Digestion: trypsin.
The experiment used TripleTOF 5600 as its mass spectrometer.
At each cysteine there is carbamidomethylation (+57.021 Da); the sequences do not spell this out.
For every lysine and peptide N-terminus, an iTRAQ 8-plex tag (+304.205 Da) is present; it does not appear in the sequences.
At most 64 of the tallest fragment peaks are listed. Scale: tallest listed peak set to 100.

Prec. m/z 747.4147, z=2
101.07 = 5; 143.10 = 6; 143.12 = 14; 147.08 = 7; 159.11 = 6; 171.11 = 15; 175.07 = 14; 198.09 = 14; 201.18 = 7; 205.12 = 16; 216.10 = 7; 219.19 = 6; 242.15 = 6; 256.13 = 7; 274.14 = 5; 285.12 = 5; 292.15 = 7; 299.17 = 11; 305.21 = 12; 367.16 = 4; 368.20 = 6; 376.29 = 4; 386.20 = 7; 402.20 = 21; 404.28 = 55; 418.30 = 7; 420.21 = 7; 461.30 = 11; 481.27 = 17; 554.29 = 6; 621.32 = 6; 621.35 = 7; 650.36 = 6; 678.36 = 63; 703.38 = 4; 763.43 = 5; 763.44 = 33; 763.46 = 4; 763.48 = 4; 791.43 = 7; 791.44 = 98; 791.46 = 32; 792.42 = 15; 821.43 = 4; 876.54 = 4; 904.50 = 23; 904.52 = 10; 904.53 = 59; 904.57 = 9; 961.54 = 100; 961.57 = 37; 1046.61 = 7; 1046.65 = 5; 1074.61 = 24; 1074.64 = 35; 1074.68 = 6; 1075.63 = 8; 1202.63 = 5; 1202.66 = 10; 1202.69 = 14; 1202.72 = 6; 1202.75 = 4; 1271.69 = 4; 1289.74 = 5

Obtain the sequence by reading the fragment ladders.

Precursor: m/z 747.4147; charge: 2+; neutral mass: 1492.815 Da.

Here is the y series, read from the C-terminus and starting from water plus a proton (19.018):
y2 205.12: +186.10 = possibly S + V (order not shown)
y3 292.15: +87.03 = S
y4 420.21: +128.06 = Q
y(n) 703.38: +283.17 = a gap (residues unknown)
Between the last y ion and the whole peptide (MH+): 790.44 = a gap (residues unknown)

b series, reading in from the N-terminus, initial value a proton (1.007):
b1 404.28: +403.27 = V with the terminal +304.21
b2 461.30: +57.02 = G
b3 621.32: +160.02 = C(+57.02)
b4 678.36: +57.04 = G
b5 791.44: +113.08 = L/I
b6 904.52: +113.08 = L/I
b7 961.54: +57.02 = G
b8 1074.64: +113.10 = L/I
b9 1202.69: +128.05 = Q
b10 1289.74: +87.05 = S
What remains between the final b ion and the whole peptide (MH+, less water)? 186.07 = possibly W, or A + D, or E + G (order not shown)

From these steps alone: VGCGLLGLQS[186.10]. I and L are not distinguished.

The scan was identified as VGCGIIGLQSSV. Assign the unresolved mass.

SV accounts for the 186.10 gap (calc. 186.100).
The peptide's calculated mass is 1492.823 Da.

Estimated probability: 99%
Annotated peaks:
- 961.54: b7
- 791.44: b5
- 678.36: b4
- 404.28: b1
- 1074.64: b8
- 763.44: a5
- 402.20: y4-H2O
- 205.12: y2
- 171.11: int(GI)
- 1202.69: b9
- 143.12: int(GI-CO)
- 305.21: cleaved tag
- 299.17: int(GLQ)
- 461.30: b2
- 904.52: b6
- 420.21: y4
- 292.15: y3
- 386.20: int(GLQS)
- 621.32: b3
- 242.15: int(LQ)
- 650.36: a4
- 274.14: y3-H2O
- 1289.74: b10
- 703.38: y7
- 376.29: a1
- 1271.69: b10-H2O